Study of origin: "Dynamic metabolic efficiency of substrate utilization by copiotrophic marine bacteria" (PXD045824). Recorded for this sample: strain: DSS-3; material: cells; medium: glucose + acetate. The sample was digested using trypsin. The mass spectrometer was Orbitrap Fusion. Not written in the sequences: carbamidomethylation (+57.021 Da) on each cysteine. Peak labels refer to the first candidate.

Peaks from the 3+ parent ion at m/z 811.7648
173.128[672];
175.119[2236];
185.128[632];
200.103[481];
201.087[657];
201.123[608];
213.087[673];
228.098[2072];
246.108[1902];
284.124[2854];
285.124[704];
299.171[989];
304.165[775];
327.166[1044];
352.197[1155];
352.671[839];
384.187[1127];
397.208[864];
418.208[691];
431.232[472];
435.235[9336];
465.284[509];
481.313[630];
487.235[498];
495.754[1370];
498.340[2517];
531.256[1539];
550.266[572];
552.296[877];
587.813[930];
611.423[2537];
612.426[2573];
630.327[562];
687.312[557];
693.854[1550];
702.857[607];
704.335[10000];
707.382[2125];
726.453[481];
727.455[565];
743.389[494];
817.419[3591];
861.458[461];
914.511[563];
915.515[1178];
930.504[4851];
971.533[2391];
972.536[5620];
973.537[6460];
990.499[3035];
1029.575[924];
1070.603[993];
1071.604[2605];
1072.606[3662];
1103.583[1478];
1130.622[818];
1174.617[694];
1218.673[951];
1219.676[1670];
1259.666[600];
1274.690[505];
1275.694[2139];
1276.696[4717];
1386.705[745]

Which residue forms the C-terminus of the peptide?
Arginine, R.

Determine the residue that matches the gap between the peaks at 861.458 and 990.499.
It works out to 129.041, which fits glutamate (E) (residue mass 129.043).

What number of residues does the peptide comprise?
23 residues in total.

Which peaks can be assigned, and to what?
704.335 is y6 | 435.235 is y3 | 930.504 is y8 | 817.419 is y7 | 990.499 is b10 | 284.124 is PGE internal | 175.119 is y1 | 707.382 is b7 | 693.854 is b14-18^2 | 1103.583 is b11 | 495.754 is b10^2 | 352.197 is b3 | 587.813 is b12^2 | 1029.575 is y9 | 552.296 is b11^2 | 397.208 is PGEI internal | 352.671 is y6^2 | 1130.622 is y10 | 1386.705 is b14-18 | 1174.617 is b12 | 418.208 is y3-17 | 213.087 is DP internal | 173.128 is TV-28 internal | 201.087 is AE internal | 185.128 is IA internal | 201.123 is TV internal | 702.857 is b14^2 | 1259.666 is y11 | 550.266 is y4 | 687.312 is y6-17 | 465.284 is b4 | 487.235 is b10-17^2 | 743.389 is b15-18^2 | 431.232 is b9^2 | 861.458 is b9

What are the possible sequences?
TIHIGANPGEIAETVLLPGDPYR
How sure: high, 99%

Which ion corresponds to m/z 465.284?
The ion at m/z 465.284 is b4, corresponding to the first 4 residues (TIHI), charge 1+.